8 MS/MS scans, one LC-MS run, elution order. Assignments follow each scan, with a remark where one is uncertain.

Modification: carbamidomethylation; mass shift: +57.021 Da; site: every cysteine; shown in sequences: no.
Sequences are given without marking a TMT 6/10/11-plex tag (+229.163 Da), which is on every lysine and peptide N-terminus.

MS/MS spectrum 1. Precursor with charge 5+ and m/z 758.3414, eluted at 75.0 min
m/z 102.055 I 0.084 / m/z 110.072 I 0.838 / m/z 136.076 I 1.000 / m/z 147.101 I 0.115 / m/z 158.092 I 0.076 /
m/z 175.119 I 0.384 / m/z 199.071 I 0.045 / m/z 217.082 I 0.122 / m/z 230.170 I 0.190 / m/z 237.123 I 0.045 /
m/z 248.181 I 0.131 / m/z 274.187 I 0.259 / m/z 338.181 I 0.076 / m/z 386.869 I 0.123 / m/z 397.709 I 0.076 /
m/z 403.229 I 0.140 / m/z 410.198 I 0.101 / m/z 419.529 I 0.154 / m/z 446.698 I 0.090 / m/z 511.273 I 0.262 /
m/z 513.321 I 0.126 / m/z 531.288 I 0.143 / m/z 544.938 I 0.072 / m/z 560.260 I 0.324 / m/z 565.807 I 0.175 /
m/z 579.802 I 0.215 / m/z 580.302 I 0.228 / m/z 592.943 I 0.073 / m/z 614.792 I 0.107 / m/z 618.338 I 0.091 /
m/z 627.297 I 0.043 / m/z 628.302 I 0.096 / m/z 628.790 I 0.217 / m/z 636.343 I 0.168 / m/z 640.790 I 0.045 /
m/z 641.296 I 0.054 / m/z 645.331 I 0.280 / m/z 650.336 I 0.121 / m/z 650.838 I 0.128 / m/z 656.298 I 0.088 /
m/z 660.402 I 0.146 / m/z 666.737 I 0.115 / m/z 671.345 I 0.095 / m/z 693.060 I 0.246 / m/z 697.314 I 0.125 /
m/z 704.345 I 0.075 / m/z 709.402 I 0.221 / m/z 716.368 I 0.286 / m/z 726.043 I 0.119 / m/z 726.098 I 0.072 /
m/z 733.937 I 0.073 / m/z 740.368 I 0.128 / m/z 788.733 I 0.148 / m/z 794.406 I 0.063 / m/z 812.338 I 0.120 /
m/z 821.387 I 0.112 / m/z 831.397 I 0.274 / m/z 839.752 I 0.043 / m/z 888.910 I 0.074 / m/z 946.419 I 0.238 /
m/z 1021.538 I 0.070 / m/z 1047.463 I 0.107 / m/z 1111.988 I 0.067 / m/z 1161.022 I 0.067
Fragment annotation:
y_1 +R	175.12
y_2 +V	274.19
y_3 +E	403.23
y_4 +Q	531.29
y_5 +N	645.33
y_6 +A	716.37
y_7 +D	831.40
y_8 +D	946.42
y_9 +T	1047.46
b_5^2	446.70
b_7^2 +IN	560.26
b_8^2 +H	628.79
b_8^3	419.53
y_1-17	158.09
y_5-17	628.30
b_5-98	794.41
b_5-98^2	397.71
b_7-98	1021.54
b_7-98^2	511.27
b_8-98^2	579.80
b_9-98^2	636.34
internal TD-18	199.07
internal TD	217.08
E immonium	102.06
H immonium	110.07
Y immonium	136.08
cleaved tag	230.17
b_8-98^2 M+1	580.30
Putative IDs:
- RHS(+79.97)SDINHLVTQGRES(+79.97)PEGSYTDDANQEVR via the M+1 peak - 30%
- RHSS(+79.97)DINHLVTQGRES(+79.97)PEGSYTDDANQEVR via the M+1 peak - 25%
- RHS(+79.97)SDINHLVTQ(+0.98)GRES(+79.97)PEGSYTDDANQEVR - 10%
- RHS(+79.97)SDINHLVTQGRESPEGS(+79.97)YTDDANQEVR via the M+1 peak - 5%

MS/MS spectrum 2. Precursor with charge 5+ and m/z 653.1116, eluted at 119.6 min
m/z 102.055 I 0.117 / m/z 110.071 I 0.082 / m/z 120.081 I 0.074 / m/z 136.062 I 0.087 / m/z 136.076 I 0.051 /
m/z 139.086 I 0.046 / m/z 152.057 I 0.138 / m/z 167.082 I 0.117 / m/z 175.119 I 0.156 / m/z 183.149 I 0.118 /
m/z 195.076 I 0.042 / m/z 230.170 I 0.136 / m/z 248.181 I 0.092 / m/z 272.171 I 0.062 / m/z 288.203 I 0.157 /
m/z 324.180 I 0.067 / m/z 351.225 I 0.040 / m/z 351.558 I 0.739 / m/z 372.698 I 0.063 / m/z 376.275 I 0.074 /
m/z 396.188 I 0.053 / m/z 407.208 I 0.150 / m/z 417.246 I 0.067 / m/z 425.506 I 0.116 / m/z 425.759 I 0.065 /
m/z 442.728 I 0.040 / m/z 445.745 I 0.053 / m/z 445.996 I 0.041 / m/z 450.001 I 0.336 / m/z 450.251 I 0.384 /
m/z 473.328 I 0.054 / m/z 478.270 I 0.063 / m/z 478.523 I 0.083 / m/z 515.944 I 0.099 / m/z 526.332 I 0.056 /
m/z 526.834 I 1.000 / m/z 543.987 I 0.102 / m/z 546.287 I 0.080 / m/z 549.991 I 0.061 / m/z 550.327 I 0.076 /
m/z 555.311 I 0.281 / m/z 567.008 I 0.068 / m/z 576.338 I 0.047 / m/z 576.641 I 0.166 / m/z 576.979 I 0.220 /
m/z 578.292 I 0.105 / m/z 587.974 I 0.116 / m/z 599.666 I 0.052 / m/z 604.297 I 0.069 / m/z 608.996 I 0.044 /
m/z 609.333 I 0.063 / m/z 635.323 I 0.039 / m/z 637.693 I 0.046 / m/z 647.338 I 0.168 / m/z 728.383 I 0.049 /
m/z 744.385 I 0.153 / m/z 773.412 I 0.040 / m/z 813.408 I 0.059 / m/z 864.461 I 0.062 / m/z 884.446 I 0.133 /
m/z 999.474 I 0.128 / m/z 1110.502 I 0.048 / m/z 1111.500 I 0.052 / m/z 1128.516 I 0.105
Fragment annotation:
y_1 +R	175.12
y_2 +L	288.20
y_3 +E	417.25
y_4 +E	546.29
y_5 +T	647.34
y_6 +P	744.39
y_6^2	372.70
b_9^2	773.41
b_9^3	515.94
y_7-98	813.41
y_7-98^2	407.21
y_8-98	884.45
y_8-98^2	442.73
y_9-98	999.47
y_10-98	1128.52
b_5-98^2	526.83
b_11-98^2	864.46
internal PPSN	396.19
E immonium	102.06
cleaved tag	230.17
Putative IDs:
- ERPKT(+79.97)PPSNLS(+79.97)PIEDAS(+79.97)PTEELR - 95%

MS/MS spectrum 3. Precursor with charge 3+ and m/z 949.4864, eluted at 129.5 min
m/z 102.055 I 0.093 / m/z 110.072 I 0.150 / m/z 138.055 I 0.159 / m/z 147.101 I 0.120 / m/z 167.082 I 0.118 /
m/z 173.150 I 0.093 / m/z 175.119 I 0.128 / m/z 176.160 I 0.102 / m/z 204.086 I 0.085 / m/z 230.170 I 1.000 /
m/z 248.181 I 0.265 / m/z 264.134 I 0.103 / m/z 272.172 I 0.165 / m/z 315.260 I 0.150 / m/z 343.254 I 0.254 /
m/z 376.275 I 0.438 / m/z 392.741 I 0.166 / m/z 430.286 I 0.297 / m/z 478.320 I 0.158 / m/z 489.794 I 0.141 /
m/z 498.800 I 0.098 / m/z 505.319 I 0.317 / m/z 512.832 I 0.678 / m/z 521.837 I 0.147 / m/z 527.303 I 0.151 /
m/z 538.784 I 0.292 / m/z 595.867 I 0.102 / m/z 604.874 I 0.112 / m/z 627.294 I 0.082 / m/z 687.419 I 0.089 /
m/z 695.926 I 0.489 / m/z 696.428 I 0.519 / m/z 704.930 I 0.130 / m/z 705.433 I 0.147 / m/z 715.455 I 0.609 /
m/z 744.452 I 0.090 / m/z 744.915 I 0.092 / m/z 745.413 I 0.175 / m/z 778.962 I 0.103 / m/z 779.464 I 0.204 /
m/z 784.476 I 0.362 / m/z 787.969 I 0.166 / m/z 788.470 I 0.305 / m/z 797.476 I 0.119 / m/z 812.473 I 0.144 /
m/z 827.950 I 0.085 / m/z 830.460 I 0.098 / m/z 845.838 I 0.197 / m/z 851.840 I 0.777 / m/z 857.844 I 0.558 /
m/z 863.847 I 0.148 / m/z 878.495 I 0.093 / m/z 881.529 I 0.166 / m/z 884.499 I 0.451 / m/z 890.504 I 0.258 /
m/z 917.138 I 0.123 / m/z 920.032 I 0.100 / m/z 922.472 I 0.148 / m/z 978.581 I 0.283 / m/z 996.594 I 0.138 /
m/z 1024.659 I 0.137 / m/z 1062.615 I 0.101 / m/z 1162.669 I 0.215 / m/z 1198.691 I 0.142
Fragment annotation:
y_1 +K	376.28
y_2 +E	505.32
y_4 +PI	715.46
y_7^2 +PPS(+79.97)	538.78
b_1 +L	343.25
b_2 +S	430.29
b_5^2 +PAK	478.32
y_5-98	784.48
y_5-98^2	392.74
y_6-98	881.53
y_7-98	978.58
y_7-98^2	489.79
y_9-98	1162.67
b_6-98	1024.66
b_6-98^2	512.83
b_8-98^2	604.87
b_10-98^2	744.92
a_1	315.26
E immonium	102.06
cleaved tag	230.17
Putative IDs:
- LSPAKS(+79.97)PSLS(+79.97)PSPPS(+79.97)PIEK - 85%
- LSPAKSPS(+79.97)LS(+79.97)PSPPS(+79.97)PIEK - 5%
Same sequence; the site is what is uncertain.

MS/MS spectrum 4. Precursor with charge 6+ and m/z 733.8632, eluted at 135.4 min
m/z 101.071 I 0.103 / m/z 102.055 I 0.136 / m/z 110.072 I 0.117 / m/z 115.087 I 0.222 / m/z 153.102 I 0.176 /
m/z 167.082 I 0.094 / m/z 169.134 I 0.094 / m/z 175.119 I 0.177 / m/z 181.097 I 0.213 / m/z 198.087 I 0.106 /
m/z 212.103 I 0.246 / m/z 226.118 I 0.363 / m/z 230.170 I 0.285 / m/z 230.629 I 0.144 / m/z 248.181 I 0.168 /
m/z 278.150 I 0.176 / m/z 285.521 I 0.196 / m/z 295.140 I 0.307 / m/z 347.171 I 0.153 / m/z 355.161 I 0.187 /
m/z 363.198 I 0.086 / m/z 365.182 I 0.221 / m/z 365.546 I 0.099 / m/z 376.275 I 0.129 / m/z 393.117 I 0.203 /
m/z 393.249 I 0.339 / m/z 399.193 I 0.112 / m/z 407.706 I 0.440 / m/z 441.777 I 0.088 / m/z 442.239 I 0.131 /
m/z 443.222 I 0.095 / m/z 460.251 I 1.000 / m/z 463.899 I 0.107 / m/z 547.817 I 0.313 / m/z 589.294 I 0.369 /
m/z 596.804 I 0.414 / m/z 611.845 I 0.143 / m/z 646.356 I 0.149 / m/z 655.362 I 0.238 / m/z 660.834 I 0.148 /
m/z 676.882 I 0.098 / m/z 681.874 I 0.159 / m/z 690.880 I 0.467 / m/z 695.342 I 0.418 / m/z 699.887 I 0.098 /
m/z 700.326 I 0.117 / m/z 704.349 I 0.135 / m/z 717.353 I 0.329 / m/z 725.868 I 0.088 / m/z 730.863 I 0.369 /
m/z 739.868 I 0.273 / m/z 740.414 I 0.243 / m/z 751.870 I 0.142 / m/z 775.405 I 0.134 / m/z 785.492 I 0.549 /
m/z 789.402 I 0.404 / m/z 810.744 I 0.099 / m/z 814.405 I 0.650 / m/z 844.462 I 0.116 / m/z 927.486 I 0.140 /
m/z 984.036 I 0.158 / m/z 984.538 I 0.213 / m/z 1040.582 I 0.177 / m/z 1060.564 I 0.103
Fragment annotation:
y_1 +R	175.12
y_3 +TS	363.20
y_4 +P	460.25
y_4^2	230.63
y_5 +E	589.29
y_6 +Q	717.35
y_7 +P	814.41
y_7^2	407.71
y_8 +L	927.49
y_15^2	984.04
b_3^2 +EKS(+79.97)	442.24
b_6^2 +PPD	596.80
b_7^2 +Q	660.83
b_8^2 +S	704.35
b_9^2 +A	739.87
b_10^2 +V	789.40
y_4-17	443.22
y_6-17	700.33
y_7-17^2	399.19
b_3-98	785.49
b_3-98^2	393.25
b_4-98^2	441.78
b_6-98^2	547.82
b_7-98^2	611.85
b_8-98^2	655.36
b_8-18^2	695.34
b_9-98^2	690.88
b_10-98^2	740.41
p-18^6	730.86
internal PN	212.10
internal PQ	226.12
internal PQE	355.16
internal PNT(+79.97)	393.12
Q immonium	101.07
E immonium	102.06
cleaved tag	230.17
y_15^2 M+1	984.54
Putative IDs:
- EKS(+79.97)PPDQSAVPNT(+79.97)PPST(+79.97)PVKLEEDLPQEPTSR - 50%
- EKS(+79.97)PPDQSAVPNT(+79.97)PPS(+79.97)TPVKLEEDLPQEPTSR - 20%
- EKS(+79.97)PPDQSAVPNTPPS(+79.97)T(+79.97)PVKLEEDLPQEPTSR - 15%
Same sequence; the site is what is uncertain.

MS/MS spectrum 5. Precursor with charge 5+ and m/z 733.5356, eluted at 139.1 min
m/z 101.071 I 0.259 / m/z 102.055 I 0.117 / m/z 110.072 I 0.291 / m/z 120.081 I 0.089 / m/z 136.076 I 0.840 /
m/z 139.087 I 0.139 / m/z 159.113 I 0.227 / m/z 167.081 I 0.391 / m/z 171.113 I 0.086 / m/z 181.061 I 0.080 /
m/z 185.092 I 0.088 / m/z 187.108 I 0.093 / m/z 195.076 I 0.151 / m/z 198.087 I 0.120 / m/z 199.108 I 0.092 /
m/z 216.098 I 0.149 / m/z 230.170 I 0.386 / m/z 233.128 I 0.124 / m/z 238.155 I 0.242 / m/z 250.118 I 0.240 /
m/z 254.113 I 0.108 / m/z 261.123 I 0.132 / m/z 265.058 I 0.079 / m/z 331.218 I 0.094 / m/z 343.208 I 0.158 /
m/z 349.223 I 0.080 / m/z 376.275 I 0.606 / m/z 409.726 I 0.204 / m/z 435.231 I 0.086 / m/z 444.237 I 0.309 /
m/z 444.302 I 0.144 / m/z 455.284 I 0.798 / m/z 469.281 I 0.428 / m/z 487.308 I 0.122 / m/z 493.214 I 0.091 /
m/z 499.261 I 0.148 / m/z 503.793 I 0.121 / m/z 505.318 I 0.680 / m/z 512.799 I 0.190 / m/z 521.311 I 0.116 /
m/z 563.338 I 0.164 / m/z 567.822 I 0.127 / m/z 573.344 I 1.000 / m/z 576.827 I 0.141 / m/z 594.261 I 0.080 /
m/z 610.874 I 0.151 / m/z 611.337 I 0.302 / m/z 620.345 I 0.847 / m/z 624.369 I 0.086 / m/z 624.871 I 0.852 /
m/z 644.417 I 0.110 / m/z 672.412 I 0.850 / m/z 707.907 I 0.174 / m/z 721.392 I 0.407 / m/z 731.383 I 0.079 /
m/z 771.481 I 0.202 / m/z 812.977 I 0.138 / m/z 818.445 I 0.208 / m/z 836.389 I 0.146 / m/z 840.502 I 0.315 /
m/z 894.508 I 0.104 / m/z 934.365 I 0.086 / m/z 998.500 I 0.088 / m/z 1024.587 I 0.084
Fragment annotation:
y_1 +K	376.28
y_2 +E	505.32
y_3 +D	620.35
y_4 +T	721.39
y_5 +P	818.45
y_5^2	409.73
b_1 +T	331.22
b_2 +L	444.30
b_3 +E	573.34
b_4 +V	672.41
b_5 +V	771.48
y_2-18	487.31
y_6-98^2	444.24
b_6-98	840.50
b_8-98	1024.59
a_4	644.42
internal PS-18	167.08
internal TP-28	171.11
internal PS	185.09
internal SQ-18	198.09
internal TP	199.11
internal SQ	216.10
internal PY-28	233.13
internal PY	261.12
internal S(+79.97)P	265.06
Q immonium	101.07
E immonium	102.06
H immonium	110.07
Y immonium	136.08
cleaved tag	230.17
Putative IDs:
- TLEVVS(+79.97)PSQS(+79.97)VTGSAGHTPYYQS(+79.97)PTDEK - 75%
- TLEVVS(+79.97)PSQS(+79.97)VTGSAGHT(+79.97)PYYQSPTDEK - 5%
Same sequence; the site is what is uncertain.

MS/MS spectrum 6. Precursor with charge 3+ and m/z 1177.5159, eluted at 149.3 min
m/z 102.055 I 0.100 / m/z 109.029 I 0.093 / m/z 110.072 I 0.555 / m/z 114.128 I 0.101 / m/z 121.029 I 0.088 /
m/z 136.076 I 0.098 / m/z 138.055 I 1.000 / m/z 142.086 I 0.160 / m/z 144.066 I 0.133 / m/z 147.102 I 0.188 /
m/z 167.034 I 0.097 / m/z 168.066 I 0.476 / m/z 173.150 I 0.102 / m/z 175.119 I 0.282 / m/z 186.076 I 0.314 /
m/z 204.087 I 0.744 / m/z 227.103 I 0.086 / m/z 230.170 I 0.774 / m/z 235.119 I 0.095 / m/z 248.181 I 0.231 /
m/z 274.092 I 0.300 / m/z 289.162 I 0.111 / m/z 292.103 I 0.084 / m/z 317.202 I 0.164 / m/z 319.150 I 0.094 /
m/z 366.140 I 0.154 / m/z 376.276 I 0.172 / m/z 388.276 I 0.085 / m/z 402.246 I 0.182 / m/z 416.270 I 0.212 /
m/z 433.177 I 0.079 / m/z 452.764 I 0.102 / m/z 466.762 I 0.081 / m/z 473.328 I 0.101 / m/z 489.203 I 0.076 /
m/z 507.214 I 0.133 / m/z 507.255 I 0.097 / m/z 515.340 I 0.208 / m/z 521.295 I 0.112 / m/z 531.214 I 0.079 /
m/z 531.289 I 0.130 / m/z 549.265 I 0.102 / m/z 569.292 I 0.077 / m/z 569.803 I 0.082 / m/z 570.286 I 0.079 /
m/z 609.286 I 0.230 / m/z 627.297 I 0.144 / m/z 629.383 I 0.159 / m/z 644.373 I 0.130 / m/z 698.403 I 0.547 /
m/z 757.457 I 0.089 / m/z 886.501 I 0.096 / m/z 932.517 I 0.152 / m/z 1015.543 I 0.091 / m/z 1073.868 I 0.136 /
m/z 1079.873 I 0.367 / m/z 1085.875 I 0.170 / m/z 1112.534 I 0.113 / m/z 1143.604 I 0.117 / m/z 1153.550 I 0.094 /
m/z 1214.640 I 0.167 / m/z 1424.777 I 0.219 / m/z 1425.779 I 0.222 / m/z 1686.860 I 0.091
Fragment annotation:
y_1 +R	175.12
y_2 +N	289.16
y_3 +I	402.25
y_4 +E	531.29
y_5 +L	644.37
y_6 +I	757.46
y_7 +E	886.50
y_8 +E	1015.54
y_9 +Q	1143.60
y_10 +A	1214.64
y_12 +PL	1424.78
b_1 +S	317.20
b_2 +V	416.27
b_3 +V	515.34
b_4 +N	629.38
b_5-98	698.40
b_7-98	932.52
b_7-98^2	466.76
a_2	388.28
E immonium	102.06
H immonium	110.07
cleaved tag	230.17
y_12 M+1	1425.78
Putative IDs:
- SVVNS(+79.97)PHHS(+79.97)TQS(+79.97)DTCPLAQEEILEINR - 30%
- SVVNS(+79.97)PHHS(+79.97)T(+79.97)QSDTCPLAQEEILEINR - 20%
- SVVNS(+79.97)PHHS(+79.97)TQSDT(+79.97)CPLAQEEILEINR - 15%
- SVVNS(+79.97)PHHST(+79.97)QS(+79.97)DTCPLAQEEILEINR - 10%
Same sequence; the site is what is uncertain.

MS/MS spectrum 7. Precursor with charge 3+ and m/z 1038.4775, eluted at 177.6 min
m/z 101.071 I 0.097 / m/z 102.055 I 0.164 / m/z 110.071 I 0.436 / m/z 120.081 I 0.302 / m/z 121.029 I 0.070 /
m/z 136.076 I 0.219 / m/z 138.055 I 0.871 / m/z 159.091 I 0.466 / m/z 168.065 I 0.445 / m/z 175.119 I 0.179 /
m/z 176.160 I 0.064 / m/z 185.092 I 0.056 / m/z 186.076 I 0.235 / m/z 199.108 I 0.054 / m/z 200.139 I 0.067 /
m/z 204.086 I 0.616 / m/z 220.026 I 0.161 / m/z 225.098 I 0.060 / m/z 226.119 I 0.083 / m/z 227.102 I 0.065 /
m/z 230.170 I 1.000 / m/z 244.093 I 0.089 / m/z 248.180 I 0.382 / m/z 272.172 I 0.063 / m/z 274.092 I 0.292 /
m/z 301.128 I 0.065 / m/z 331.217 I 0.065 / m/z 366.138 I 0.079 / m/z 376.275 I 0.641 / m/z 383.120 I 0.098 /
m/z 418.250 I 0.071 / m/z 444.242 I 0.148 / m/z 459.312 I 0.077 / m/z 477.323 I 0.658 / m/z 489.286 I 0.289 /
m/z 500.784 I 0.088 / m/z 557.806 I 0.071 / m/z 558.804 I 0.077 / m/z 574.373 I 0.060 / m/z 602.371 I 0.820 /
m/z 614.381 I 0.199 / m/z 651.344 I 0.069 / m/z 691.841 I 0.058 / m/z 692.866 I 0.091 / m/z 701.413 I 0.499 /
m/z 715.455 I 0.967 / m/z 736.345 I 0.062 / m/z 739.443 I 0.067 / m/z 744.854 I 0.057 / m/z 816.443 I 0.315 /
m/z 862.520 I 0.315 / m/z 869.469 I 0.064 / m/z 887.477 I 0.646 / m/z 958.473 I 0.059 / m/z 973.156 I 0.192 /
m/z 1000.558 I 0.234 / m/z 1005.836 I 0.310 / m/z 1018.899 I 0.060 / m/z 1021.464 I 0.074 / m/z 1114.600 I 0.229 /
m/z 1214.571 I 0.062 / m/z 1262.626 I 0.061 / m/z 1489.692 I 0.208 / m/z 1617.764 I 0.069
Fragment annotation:
y_1 +K	376.28
y_2 +T	477.32
y_3 +H	614.38
y_4 +S	701.41
y_5 +D	816.44
y_6 +A	887.48
y_6^2	444.24
y_7 +I	1000.56
y_7^2	500.78
y_8 +N	1114.60
y_8^2	557.81
b_1 +T	331.22
b_2 +S	418.25
b_3 +A	489.29
b_4 +L	602.37
b_5 +L	715.46
b_6 +F	862.52
y_2-18	459.31
y_6-18	869.47
a_4	574.37
internal SH	225.10
internal DQ	244.09
internal WN	301.13
Q immonium	101.07
E immonium	102.06
H immonium	110.07
F immonium	120.08
W immonium	159.09
cleaved tag	230.17
Putative IDs:
- TSALLFS(+79.97)S(+79.97)DEEDQWNIADSHTK via the M+1 peak - 98%

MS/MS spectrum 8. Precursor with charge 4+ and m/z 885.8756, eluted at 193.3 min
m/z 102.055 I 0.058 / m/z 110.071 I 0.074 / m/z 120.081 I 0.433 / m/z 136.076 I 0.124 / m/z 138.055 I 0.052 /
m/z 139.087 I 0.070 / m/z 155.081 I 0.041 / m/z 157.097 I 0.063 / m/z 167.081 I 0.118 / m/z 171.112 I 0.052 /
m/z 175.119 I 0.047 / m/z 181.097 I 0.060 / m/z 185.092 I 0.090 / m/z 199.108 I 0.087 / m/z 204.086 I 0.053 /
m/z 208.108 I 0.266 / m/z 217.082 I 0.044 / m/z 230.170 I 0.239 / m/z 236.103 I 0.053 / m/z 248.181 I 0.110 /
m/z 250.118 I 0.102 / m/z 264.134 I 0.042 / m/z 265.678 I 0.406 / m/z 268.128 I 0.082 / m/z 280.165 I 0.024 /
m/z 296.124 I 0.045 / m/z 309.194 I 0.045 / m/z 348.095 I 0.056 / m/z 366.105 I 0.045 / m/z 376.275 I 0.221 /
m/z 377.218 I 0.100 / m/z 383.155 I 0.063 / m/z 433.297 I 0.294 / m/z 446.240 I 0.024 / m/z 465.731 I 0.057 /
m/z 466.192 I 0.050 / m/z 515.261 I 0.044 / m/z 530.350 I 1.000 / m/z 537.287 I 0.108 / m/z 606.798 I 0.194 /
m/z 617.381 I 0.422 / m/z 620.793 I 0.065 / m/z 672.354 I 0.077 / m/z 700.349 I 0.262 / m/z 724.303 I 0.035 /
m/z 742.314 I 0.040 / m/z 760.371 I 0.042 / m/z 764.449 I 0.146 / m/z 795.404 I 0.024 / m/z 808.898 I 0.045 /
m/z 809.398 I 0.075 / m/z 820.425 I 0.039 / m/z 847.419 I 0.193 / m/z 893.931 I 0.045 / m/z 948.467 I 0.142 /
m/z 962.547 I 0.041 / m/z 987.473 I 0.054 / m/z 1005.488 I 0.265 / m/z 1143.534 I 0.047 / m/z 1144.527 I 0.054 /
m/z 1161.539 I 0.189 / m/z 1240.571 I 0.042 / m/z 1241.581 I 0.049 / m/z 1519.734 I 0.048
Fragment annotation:
y_1 +K	376.28
y_2 +G	433.30
y_3 +P	530.35
y_3^2	265.68
y_4 +S	617.38
y_4^2	309.19
y_5 +F	764.45
y_7 +PT	962.55
b_3 +GYS	537.29
b_4 +Y	700.35
b_5 +F	847.42
b_6 +T	948.47
b_7 +G	1005.49
y_9-18	1240.57
y_9-18^2	620.79
b_7-18	987.47
b_9-98	1161.54
a_4	672.35
internal PG	155.08
internal PS-28	157.10
internal PS-18	167.08
internal PT-28	171.11
internal PT-18	181.10
internal PS	185.09
internal PT	199.11
internal SE	217.08
internal PST(+79.97)-18	348.10
internal PST(+79.97)	366.11
E immonium	102.06
F immonium	120.08
Y immonium	136.08
cleaved tag	230.17
y_9-18 M+1	1241.58
Putative IDs:
- GYSYFTGSS(+79.97)PPLS(+79.97)PST(+79.97)PSES(+79.97)PTFSPGK - 40%
- GYSYFTGSS(+79.97)PPLS(+79.97)PS(+79.97)TPSES(+79.97)PTFSPGK - 15%
- GYSYFTGSS(+79.97)PPLSPS(+79.97)T(+79.97)PSES(+79.97)PTFSPGK - 10%
- GYSYFTGSS(+79.97)PPLS(+79.97)PS(+79.97)T(+79.97)PSESPTFSPGK - 10%
Same sequence; the site is what is uncertain.

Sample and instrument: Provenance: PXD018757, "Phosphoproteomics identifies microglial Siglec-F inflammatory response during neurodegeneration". Organism of origin: Mus musculus. The sample: method: TMT labelled, phosphopeptide enrichment, LC-MS/MS. Peptides were produced with trypsin as the protease. Peptide fragmentation: HCD.